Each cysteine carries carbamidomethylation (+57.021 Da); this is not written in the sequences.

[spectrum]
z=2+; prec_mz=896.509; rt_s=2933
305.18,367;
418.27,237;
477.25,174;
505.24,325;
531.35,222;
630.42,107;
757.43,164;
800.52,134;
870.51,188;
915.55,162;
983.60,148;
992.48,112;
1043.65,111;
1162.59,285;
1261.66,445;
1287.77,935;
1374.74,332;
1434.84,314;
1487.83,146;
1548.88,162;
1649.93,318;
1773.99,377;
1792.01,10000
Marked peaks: 1792.01 [precursor], 1287.77 [y12], 1261.66 [b12], 305.18 [y3], 1374.74 [b13], 505.24 [b5], 1649.93 [y15], 1434.84 [y13], 1162.59 [b11], 418.27 [y4], 531.35 [y5], 477.25 [a5], 915.55 [y9], 1548.88 [y14], 1487.83 [b14], 800.52 [y8], 992.48 [b9], 1043.65 [y10], 630.42 [y6]
Best candidate: AATNFPFKDGIVLITGK (0.99)
PTMs: none; Theoretical neutral mass: 1790.9931 Da; Explained intensity: 94%; Backbone bonds with an ion: 11 of 16; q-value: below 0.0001; Measured neutral mass: 1791.003 Da

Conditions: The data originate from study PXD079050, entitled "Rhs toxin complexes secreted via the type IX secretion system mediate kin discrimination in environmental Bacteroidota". The sample was obtained from Chryseobacterium nematophagum. The enzyme used for digestion was trypsin. Which instrument? timsTOF HT.